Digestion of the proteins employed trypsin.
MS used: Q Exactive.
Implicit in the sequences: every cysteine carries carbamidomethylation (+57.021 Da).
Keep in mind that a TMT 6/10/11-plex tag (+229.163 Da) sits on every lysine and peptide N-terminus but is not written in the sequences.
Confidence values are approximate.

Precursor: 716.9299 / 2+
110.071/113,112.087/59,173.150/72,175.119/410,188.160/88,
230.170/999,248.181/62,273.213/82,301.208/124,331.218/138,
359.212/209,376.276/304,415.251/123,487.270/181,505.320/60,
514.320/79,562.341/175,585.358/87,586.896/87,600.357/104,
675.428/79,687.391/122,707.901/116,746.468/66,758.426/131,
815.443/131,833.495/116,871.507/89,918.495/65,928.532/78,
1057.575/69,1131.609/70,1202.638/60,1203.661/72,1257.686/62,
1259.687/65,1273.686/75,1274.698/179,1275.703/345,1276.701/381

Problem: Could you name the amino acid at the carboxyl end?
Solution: K, lysine.

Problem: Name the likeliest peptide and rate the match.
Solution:
- EQLSALGEK 90%

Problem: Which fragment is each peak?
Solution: whole tag at 230.17, y1 at 376.28, b1 at 359.21, b2 at 487.27, y3 at 562.34, a1 at 331.22, b5 at 758.43, b4 at 687.39, y6 at 833.50, b3 at 600.36, b6 at 871.51, y4 at 675.43, b7 at 928.53, b8 at 1057.58, y5 at 746.47, y2 at 505.32

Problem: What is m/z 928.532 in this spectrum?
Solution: m/z 928.532 is due to b7, that is, the first 7 residues (EQLSALG), charge 1+.

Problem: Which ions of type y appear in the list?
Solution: y1, y2, y3, y4, y5 and y6.

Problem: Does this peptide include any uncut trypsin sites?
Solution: None.

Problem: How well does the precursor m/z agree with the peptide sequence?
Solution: The m/z calculates to 716.9242, so the error is +7.9 ppm.